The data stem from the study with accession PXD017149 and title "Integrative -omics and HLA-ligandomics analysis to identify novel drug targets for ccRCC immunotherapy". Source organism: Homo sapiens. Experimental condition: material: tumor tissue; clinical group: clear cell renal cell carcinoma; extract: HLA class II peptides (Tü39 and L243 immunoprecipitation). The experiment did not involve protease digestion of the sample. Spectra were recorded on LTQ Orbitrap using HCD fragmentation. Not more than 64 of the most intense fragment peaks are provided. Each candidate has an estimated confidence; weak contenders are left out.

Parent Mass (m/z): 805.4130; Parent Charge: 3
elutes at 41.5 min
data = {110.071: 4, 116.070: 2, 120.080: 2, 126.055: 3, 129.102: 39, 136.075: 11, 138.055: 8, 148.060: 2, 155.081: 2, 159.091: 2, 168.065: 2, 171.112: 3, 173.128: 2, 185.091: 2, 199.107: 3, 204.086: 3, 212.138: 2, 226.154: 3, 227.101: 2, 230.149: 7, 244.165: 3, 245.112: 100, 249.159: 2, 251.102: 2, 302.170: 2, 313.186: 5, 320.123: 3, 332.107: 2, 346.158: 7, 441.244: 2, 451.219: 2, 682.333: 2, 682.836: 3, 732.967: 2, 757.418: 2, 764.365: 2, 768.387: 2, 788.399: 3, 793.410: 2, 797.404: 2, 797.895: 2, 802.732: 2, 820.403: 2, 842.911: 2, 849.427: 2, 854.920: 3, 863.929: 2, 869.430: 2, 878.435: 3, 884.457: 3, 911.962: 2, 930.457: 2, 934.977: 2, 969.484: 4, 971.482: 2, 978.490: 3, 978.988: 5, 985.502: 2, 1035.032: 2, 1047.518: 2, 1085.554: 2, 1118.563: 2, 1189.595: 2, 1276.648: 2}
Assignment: TKPSKQSNNKYAASSYLSLTPE
Certainty: 90%
Competing matches: none found
PTMs: none
Molecular formula: C105H168N28O37
Precursor mass error: +1.9 ppm
Explained intensity: 59%
Cleavages seen: 10 of 21
Measured neutral mass: 2413.217 Da
Residues the ladder does not order: T1-K2, P3-S7, K10-Y11, A12-Y16
Marked peaks:
136.08: imm. Y
148.06: y1
185.09: internal-PS
199.11: b4-NH3++
212.14: b2-H2O
226.15: internal-KP
227.10: y2-H2O
230.15: b2
245.11: y2
251.10: internal-SY
302.17: internal-SLT
313.19: internal-KPS
346.16: y3
441.24: internal-PSKQ
451.22: internal-SSYL
757.42: b7
820.40: y15-H2O++
869.43: b16-H2O++
878.44: b16++
934.98: b17++
969.48: b18-H2O++
978.49: b18++
978.99: b18++ isotope
985.50: b9
1035.03: b19++
1085.55: b20++
1276.65: b11